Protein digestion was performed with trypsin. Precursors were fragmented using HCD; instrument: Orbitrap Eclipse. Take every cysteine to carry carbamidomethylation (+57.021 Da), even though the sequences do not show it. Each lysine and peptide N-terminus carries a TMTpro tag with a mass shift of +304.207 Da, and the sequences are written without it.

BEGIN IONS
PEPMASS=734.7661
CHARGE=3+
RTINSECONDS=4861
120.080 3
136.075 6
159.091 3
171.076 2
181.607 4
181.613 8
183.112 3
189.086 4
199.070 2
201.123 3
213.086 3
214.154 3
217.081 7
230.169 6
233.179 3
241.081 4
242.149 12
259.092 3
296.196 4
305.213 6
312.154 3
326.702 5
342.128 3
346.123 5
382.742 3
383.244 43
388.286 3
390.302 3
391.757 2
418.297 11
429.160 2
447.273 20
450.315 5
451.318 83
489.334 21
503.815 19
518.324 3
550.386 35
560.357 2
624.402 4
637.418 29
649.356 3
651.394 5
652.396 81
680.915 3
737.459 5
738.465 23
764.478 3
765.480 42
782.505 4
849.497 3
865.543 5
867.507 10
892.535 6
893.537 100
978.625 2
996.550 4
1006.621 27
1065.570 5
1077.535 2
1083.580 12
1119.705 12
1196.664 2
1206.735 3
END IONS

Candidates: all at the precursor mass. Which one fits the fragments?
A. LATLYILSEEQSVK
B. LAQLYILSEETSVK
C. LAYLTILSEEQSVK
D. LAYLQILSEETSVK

D: LAYLQILSEETSVK.

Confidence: 0.99
Explained peaks: y1 451.32, y2 550.39, y3 637.42, y4 738.47, y5 867.51, y6 996.55, y7 1083.58, y8 1196.66, b1 418.30, b2 489.33, b3 652.40, b4 765.48, b5 893.54, b6 1006.62, b7 1119.71, b8 1206.74, y5-H2O 849.50, y7-H2O 1065.57, a1 390.30, a3 624.40, a5 865.54, a6 978.63, int. TS-H2O 171.08, int. LS-H2O 183.11, int. TS 189.09, int. SE-H2O 199.07, int. LS 201.12, int. LQ-CO 214.15, int. SE 217.08, int. EE-H2O 241.08, int. LQ 242.15, int. EE 259.09, int. SEE 346.12, imm(Y) 136.08, intact tag 305.21